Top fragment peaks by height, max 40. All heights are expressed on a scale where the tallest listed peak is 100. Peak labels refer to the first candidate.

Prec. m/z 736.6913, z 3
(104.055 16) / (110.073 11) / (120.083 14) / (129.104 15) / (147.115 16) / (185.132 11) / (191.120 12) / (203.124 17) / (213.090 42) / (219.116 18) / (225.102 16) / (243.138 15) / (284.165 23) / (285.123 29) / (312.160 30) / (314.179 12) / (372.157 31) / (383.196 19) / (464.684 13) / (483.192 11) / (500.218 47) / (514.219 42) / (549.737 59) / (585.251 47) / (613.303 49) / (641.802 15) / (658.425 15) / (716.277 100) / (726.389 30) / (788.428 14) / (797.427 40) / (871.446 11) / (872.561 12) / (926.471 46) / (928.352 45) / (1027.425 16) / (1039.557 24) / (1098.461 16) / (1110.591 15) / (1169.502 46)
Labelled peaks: y2+ +HE (285.123); y3+ +S (372.157); y4+ +Q (500.218); y5+ +I (613.303); y6+ +L (726.389); y7+ +A (797.427); y8+ +E (926.471); y9+ +I (1039.557); y10+ +A (1110.591); b2+ +HS (225.102); b7+ (716.277); b9+ +PD (928.352); b9++ (464.684); b10+ +V (1027.425); b10++ (514.219); b11+ +A (1098.461); b11++ (549.737); b12+ +A (1169.502); b12++ (585.251); b13++ +I (641.802); y4-NH3+ (483.192); internal AI (185.132); internal PD (213.090); internal IE (243.138); internal PDV (312.160); internal PDVA (383.196); imm. M (104.055); imm. H (110.073)
Best candidate: HSSSDAMPDVAAIEALIQSHE
Conf.: 99%
Molecular formula: C92H146N26O35S | Calculated mass: 2207.0165 Da | Precursor error: +16.1 ppm | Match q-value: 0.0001 | Observed mass: 2207.052 Da

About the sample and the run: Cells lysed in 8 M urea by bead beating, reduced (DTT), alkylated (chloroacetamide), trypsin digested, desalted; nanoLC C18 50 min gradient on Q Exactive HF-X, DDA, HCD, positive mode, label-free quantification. Sample conditions: material: bacterial cells; medium: meat simulation medium; time: exponential growth phase. Protein digestion was performed with trypsin. Acquired on Q Exactive HF-X with HCD.